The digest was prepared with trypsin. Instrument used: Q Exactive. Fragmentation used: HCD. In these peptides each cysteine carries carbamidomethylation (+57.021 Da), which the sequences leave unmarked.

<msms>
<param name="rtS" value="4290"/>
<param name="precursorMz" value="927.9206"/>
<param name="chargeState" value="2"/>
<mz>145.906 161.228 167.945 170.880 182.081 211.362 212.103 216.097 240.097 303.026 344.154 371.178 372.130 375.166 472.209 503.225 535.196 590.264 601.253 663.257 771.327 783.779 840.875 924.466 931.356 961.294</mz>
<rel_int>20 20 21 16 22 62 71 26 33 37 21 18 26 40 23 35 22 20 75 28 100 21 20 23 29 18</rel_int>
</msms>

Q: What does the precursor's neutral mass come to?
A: The neutral mass is 1853.827 Da, from (m/z − 1.00728) × 2.

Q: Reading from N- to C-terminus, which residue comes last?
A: Tyrosine (Y).

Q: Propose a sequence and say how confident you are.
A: SQQQEPLLCPNYQSY (99%)

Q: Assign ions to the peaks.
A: y1 +Y = 182.081; y6 = 771.327; y7 +C = 931.356; b2 +SQ = 216.097; b3 +Q = 344.154; b4 +Q = 472.209; b5 +E = 601.253; b8 +PLL = 924.466; int. CPN = 372.130; int. PNY = 375.166; int. PNYQ = 503.225; int. CPNY = 535.196